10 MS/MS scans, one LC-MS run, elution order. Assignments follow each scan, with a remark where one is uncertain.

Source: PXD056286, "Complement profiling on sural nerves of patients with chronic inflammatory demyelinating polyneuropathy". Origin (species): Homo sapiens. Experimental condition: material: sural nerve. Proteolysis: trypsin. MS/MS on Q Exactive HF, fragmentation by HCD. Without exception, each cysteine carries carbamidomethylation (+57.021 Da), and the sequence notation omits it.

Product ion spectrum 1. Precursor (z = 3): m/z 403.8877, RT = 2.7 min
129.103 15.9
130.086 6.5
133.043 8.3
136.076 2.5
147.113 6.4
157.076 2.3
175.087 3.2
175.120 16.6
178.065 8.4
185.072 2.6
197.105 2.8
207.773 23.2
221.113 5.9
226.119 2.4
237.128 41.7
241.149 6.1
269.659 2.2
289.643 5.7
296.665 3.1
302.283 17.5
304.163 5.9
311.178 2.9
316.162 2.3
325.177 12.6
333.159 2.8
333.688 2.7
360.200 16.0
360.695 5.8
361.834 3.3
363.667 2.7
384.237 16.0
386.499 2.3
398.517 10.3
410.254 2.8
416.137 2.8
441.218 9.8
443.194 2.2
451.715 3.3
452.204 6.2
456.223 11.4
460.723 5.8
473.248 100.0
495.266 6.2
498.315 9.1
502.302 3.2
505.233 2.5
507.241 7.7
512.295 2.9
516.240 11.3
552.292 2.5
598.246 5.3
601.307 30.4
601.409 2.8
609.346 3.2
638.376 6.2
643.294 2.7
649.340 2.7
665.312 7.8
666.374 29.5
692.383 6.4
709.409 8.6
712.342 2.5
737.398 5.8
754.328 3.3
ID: GRLGPQGAP(+15.99)GQR - 75%
Measured neutral mass: 1208.641 Da
Peak annotations: 473.248 y4; 237.128 y4^2; 601.307 y6; 666.374 b7; 175.120 y1; 384.237 b4; 360.200 y3; 325.177 b7-NH3^2; 456.223 y4-NH3; 638.376 a7; 241.149 b5^2; 360.695 b8-NH3^2; 609.346 b6; 296.665 b6-NH3^2; 197.105 b2-NH3; 649.340 b7-NH3; 333.688 b7^2; 712.342 y7-NH3; 226.119 PQ internal

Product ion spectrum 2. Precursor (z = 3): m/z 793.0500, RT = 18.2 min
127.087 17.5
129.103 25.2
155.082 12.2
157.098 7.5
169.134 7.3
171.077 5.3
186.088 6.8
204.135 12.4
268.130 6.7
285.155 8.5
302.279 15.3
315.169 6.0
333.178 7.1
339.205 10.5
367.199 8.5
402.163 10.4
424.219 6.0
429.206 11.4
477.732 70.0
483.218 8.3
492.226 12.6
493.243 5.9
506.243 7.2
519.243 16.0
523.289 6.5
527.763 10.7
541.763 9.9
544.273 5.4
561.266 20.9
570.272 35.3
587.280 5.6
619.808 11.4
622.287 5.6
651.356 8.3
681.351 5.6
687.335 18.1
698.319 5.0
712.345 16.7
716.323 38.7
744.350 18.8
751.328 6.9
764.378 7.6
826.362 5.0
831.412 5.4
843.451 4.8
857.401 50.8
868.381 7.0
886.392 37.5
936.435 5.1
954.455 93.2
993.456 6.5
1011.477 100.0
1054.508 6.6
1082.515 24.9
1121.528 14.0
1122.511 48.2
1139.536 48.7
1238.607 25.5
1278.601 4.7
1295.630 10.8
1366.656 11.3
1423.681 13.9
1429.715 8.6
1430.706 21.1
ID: GDTGAKGEP(+15.99)GPVGVQGPP(+15.99)GPAGEEGK - 75%
Measured neutral mass: 2376.128 Da
Peak annotations: 1011.477 y11; 954.455 y10; 477.732 y10^2; 857.401 y9; 1139.536 b13; 1122.511 b13-NH3; 716.323 b8; 886.392 b10; 570.272 b13^2; 1238.607 b14; 129.103 y1-H2O; 1082.515 b12; 561.266 b13-H2O^2; 744.350 y8; 687.335 y7; 127.087 GP-CO internal; 712.345 b16^2; 519.243 y5; 1121.528 b13-H2O; 1423.681 b16; 492.226 b11^2; 204.135 y2; 155.082 GP internal; 429.206 y9^2; 619.808 b14^2; 1366.656 b15; 1295.630 y14; 402.163 b5; 541.763 b12^2; 367.199 P(+15.99)GPV internal; 285.155 GVQ internal; 483.218 b11-H2O^2; 157.098 VG internal; 506.243 y11^2; 333.178 y3; 868.381 b10-H2O; 186.088 QG internal; 268.130 P(+15.99)GP internal; 523.289 P(+15.99)GPVGV internal; 424.219 P(+15.99)GPVG internal; 315.169 y3-H2O; 493.243 PP(+15.99)GPAG internal; 587.280 b7; 831.412 y18^2; 171.077 P(+15.99)G internal; 936.435 y10-H2O; 698.319 b8-H2O; 1278.601 y14-NH3

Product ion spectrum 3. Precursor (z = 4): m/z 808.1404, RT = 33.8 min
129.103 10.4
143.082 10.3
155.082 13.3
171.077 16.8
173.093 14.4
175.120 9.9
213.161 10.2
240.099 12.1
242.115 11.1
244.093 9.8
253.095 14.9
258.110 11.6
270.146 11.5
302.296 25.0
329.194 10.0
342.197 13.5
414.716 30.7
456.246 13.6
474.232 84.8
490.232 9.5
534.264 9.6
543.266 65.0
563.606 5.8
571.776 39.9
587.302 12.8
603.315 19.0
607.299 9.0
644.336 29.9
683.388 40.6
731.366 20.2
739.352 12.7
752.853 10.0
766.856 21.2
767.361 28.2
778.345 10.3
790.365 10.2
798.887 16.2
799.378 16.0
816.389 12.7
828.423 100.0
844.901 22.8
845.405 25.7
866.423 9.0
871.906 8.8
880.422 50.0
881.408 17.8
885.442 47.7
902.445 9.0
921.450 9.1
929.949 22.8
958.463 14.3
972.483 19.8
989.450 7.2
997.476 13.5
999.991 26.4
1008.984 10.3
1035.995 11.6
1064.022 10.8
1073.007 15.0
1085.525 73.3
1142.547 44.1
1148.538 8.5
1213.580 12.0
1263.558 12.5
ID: GPSGPP(+15.99)GPDGNKGEP(+15.99)GVVGAVGTAGP(+15.99)SGPSGLP(+15.99)GER - 40%; alternatively GP(+15.99)SGPPGPDGNKGEP(+15.99)GVVGAVGTAGP(+15.99)SGPSGLP(+15.99)GER - 15%
Measured neutral mass: 3228.532 Da
Peak annotations under the best match: 828.423 y8; 474.232 y4; 1085.525 y11; 543.266 y11^2; 880.422 b20^2; 885.442 y9; 1142.547 y12; 571.776 y12^2; 414.716 y8^2; 644.336 y6; 767.361 b17^2 13C; 999.991 b23-H2O^2; 845.405 b19^2 13C; 844.901 b19^2; 929.949 b21^2; 766.856 b17^2; 731.366 y7; 972.483 y10; 171.077 P(+15.99)G internal; 1073.007 b25^2; 173.093 TA internal; 958.463 b22^2; 155.082 b2; 816.389 b18^2; 1263.558 b14; 240.099 GP(+15.99)S-H2O internal; 1213.580 y13; 1035.995 b24-NH3^2; 258.110 GP(+15.99)S internal; 270.146 P(+15.99)GV internal; 242.115 b3; 1064.022 b25-H2O^2; 778.345 b9; 143.082 P(+15.99)G-CO internal; 1008.984 b23^2; 175.120 y1; 534.264 y11-H2O^2; 921.450 b21-NH3^2; 607.299 y13^2; 871.906 b20-NH3^2

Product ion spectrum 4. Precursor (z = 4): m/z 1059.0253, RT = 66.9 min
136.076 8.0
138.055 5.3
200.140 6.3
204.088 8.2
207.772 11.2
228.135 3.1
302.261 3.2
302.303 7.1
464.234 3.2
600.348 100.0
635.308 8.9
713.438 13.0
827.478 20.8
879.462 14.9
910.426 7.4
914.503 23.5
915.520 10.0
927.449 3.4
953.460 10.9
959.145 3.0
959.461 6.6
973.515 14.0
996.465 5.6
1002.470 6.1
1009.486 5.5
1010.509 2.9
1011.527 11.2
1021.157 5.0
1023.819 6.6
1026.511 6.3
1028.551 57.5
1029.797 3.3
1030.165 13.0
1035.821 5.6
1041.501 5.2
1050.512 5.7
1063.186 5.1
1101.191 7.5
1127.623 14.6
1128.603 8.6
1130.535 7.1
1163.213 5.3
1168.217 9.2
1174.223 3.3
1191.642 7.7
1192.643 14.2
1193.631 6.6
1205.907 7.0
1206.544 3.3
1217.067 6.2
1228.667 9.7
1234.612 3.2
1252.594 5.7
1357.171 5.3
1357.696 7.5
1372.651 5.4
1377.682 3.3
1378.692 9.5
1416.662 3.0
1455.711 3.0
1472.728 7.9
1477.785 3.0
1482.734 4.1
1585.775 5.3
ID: QVKDNENVVNEYSSELEKHQLYIDETVNSNIPTNLR selected as M+1 - 65%; alternatively QVKDNENVVNEYSSELEKHQ(+0.98)LYIDETVNSNIPTNLR - 20%
Protein match: Fibrinogen beta chain (FGB, P02675) | Organism: Homo sapiens | Measured neutral mass: 4232.072 Da (M+1 peak)
Peak annotations under the best match: 600.348 y5; 1028.551 y9; 914.503 y8; 827.478 y7; 1127.623 y10; 713.438 y6; 1011.527 y9-NH3; 1228.667 y11; 635.308 b11^2; 136.076 Imm-Y; 1472.728 y13; 1357.696 y12; 910.426 b8-NH3; 1026.511 b9; 200.140 a2; 1252.594 b11-NH3; 1035.821 b26^3; 1009.486 b9-NH3; 1357.171 y23^2; 927.449 b8; 464.234 b8^2; 228.135 b2; 1455.711 y13-NH3; 959.145 b24^3

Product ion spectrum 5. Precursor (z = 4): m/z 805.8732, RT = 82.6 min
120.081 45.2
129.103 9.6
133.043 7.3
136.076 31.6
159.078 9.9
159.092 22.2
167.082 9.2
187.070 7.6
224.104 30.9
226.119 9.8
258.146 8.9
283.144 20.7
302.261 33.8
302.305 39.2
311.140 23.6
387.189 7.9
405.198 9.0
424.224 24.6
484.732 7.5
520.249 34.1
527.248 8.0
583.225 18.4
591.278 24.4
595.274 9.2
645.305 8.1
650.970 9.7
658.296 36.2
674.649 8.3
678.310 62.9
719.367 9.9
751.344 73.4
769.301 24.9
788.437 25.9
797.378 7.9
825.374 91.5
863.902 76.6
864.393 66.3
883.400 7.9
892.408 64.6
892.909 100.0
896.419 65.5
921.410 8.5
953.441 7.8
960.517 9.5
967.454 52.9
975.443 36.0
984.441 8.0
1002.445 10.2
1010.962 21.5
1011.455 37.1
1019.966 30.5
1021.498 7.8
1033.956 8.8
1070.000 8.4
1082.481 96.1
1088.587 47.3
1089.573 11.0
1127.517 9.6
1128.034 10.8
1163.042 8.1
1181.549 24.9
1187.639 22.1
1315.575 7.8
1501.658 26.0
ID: DGWHSWPIAHQWPQGPSAVDAAFSWEEK selected as M+1 - 90%
Calculated mass: 3218.4635 Da | Intensity explained: 66% | Protein match: Hemopexin (HPX, P02790) | Organism: Homo sapiens | Measured neutral mass: 3219.464 Da (M+1 peak)
Peak annotations: 892.909 b15^2 13C; 1082.481 y9; 825.374 y6; 863.902 b14^2; 751.344 b12^2; 896.419 y7; 892.408 b15^2; 678.310 y5; 967.454 y8; 120.081 Imm-F; 1011.455 b18-NH3^2; 658.296 b11^2; 975.443 b17-H2O^2; 1019.966 b18^2; 1501.658 b12; 1181.549 y10; 769.301 b6; 591.278 y4; 159.092 Imm-W; 1010.962 b18-H2O^2; 583.225 b5; 159.078 SA internal; 226.119 PQ internal; 129.103 y1-H2O; 595.274 b15^3; 405.198 y3; 258.146 y2-H2O; 984.441 b17^2; 387.189 y3-H2O; 883.400 b15-H2O^2; 1315.575 b11; 187.070 DA internal

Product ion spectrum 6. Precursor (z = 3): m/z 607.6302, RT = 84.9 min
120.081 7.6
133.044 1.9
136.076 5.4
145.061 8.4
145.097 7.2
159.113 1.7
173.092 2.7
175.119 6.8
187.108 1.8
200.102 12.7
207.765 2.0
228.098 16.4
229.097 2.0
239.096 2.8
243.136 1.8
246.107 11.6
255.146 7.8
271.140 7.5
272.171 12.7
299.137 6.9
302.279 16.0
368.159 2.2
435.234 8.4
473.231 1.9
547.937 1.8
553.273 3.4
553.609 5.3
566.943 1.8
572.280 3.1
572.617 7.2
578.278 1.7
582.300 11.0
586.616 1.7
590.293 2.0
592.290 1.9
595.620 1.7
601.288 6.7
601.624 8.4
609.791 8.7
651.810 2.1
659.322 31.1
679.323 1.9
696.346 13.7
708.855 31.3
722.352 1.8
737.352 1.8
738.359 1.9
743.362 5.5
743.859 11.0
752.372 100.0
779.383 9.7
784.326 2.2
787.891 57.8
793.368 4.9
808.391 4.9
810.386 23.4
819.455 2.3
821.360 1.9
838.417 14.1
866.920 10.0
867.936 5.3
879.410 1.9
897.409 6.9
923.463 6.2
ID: no confident match
Measured neutral mass: 1819.869 Da

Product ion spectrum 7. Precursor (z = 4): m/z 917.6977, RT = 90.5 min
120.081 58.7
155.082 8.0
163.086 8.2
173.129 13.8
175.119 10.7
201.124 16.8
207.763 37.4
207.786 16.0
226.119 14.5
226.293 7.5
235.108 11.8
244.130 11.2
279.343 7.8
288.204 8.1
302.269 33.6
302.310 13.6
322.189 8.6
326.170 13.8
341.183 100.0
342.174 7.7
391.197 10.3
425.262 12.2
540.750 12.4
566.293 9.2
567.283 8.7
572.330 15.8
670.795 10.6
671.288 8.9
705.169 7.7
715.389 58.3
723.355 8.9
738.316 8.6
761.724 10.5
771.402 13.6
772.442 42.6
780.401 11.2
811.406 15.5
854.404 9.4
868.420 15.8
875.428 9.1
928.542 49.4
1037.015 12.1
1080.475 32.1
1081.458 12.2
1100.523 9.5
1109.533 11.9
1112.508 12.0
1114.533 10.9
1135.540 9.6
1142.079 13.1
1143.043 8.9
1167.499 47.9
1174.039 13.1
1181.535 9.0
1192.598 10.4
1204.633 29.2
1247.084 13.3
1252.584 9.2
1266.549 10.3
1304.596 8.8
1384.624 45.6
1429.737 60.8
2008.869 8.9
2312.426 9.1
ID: GMNALHVLEM(+15.99)SANPLDNN(+0.98)GIEPGAFEGVTVFHIR selected as M+1 - 75%; alternatively GMNALHVLEM(+15.99)SANPLDN(+0.98)NGIEPGAFEGVTVFHIR selected as M+1 - 15%
Protein match: Asporin (ASPN, Q9BXN1) | Organism: Homo sapiens | Measured neutral mass: 3666.762 Da (M+1 peak)
Peak annotations under the best match: 1429.737 y13; 120.081 Imm-F; 715.389 y13^2; 928.542 y8; 1384.624 b13; 772.442 y6; 1204.633 y10; 201.124 VT internal; 572.330 y4; 226.119 PGA internal; 326.170 PLD internal; 173.129 VT-CO internal; 771.402 y14-NH3^2; 1142.079 y21^2; 425.262 y3; 1037.015 y19^2; 1112.508 b10; 175.119 y1; 761.724 y21^3; 1252.584 b12-H2O; 1181.535 b11-H2O; 723.355 b7; 322.189 ALH internal; 288.204 y2; 155.082 PG internal

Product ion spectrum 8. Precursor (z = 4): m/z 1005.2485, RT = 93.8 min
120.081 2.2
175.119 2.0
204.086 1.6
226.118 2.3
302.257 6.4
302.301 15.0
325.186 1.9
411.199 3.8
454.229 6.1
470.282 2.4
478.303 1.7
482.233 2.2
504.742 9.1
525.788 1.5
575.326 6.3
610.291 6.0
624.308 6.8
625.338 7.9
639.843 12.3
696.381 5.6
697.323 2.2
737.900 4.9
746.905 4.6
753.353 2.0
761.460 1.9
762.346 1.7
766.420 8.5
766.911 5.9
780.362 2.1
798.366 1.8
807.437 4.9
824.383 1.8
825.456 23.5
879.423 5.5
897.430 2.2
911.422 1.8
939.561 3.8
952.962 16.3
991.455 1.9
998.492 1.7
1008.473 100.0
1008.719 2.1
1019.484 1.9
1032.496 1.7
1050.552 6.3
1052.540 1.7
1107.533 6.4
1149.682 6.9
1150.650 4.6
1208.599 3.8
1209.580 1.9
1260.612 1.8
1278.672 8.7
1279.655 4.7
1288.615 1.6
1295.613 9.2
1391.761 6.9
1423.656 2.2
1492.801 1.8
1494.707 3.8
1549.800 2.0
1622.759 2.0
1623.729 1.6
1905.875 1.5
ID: M(+15.99)PPLGISLPQVELTGFGEAGTPGQQAQSTVPSAEGTAGYR selected as M+2 - 65%; alternatively MP(+15.99)PLGISLPQVELTGFGEAGTPGQQAQSTVPSAEGTAGYR selected as M+2 - 15%; alternatively MPP(+15.99)LGISLPQVELTGFGEAGTPGQQAQSTVPSAEGTAGYR selected as M+2 - 15%
Protein match: Periaxin (PRX, Q9BXM0) | Organism: Homo sapiens | Measured neutral mass: 4016.965 Da (M+2 peak)
Peak annotations under the best match: 1008.473 y10; 825.456 b8; 952.962 y19^2; 1295.613 y13; 504.742 y10^2; 1278.672 b12; 625.338 b6; 1391.761 b13; 624.308 y6; 1107.533 y11; 1050.552 b10; 454.229 PQVE internal; 610.291 PGQQAQ internal; 807.437 b8-H2O; 411.199 PGQQ internal; 1208.599 y12; 1494.707 y15; 226.118 PQ internal; 120.081 Imm-F; 1423.656 y14; 482.233 PGQQA internal; 1549.800 b15; 753.353 y7; 175.119 y1; 1622.759 y16; 325.186 PQV internal; 991.455 y10-NH3; 824.383 y8; 911.422 y9; 1492.801 b14; 478.303 PPLGI internal

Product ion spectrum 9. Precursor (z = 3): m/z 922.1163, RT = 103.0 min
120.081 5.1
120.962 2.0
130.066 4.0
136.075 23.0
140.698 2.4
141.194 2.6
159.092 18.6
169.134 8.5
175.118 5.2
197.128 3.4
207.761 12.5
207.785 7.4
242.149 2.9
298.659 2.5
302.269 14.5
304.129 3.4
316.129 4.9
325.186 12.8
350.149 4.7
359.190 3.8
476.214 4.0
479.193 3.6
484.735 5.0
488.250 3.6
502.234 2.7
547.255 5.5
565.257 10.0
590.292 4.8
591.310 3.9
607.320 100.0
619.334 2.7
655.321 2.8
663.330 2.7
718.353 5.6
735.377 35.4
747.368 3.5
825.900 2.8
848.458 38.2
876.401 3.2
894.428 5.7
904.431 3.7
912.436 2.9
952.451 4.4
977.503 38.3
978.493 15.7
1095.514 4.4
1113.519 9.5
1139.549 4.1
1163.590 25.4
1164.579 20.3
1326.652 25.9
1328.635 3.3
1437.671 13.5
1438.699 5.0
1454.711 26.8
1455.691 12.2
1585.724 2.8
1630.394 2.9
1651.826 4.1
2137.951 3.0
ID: ASYSGVSLFSNPVQ(+0.98)YWEIQPSTFR - 75%; alternatively ASYSGVSLFSNPVQYWEIQPSTFR selected as M+1 - 10%
Protein match: Decorin (DCN, P07585) | Organism: Homo sapiens | Measured neutral mass: 2763.327 Da
Peak annotations under the best match: 607.320 y5; 977.503 y8; 848.458 y7; 735.377 y6; 1326.652 y10; 1163.590 y9; 136.075 Imm-Y; 159.092 Imm-W; 1437.671 y11-H2O; 1455.691 y11; 565.257 b6; 1113.519 b11; 169.134 PV-CO internal; 894.428 b9-H2O; 718.353 y6-NH3; 547.255 b6-H2O; 175.118 y1; 120.081 Imm-F; 1438.699 b14; 316.129 WE internal; 590.292 y5-NH3; 350.149 YW internal; 1095.514 b11-H2O; 1651.826 y13; 359.190 y6-H2O^2; 479.193 Q(+0.98)YW internal; 747.368 b8-H2O; 304.129 b3-H2O; 197.128 PV internal; 242.149 IQ internal; 912.436 b9; 655.321 y10-NH3^2

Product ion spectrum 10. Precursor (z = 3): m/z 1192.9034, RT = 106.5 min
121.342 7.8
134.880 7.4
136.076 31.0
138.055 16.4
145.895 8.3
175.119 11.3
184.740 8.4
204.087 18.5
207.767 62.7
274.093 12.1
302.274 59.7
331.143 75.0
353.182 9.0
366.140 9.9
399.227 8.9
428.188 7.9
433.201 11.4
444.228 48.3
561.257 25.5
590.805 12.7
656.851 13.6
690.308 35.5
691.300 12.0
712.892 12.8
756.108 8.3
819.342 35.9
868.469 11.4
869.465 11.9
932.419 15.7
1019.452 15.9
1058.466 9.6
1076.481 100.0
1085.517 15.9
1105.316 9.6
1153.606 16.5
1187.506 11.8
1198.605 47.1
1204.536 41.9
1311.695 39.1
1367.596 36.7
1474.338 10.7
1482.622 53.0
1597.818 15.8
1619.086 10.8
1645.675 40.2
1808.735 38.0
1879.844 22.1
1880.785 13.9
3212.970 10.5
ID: CGILPISQESLLLGDVAYYDYQGSLEEQEER selected as M+2 - 99%
Calculated mass: 3573.6821 Da | Intensity explained: 64% | Protein match: Gamma-adducin (ADD3, Q9UEY8) | Organism: Homo sapiens | Measured neutral mass: 3575.688 Da (M+2 peak)
Peak annotations: 1076.481 y9; 331.143 b3; 1482.622 y12; 444.228 b4; 1198.605 b11; 1204.536 y10; 1645.675 y13; 1311.695 b12; 1808.735 y14; 1367.596 y11; 819.342 y6; 690.308 y5; 136.076 Imm-Y; 561.257 y4; 1019.452 y8; 1085.517 b10; 932.419 y7; 869.465 b8; 1187.506 y10-NH3; 433.201 y3; 175.119 y1; 1058.466 y9-H2O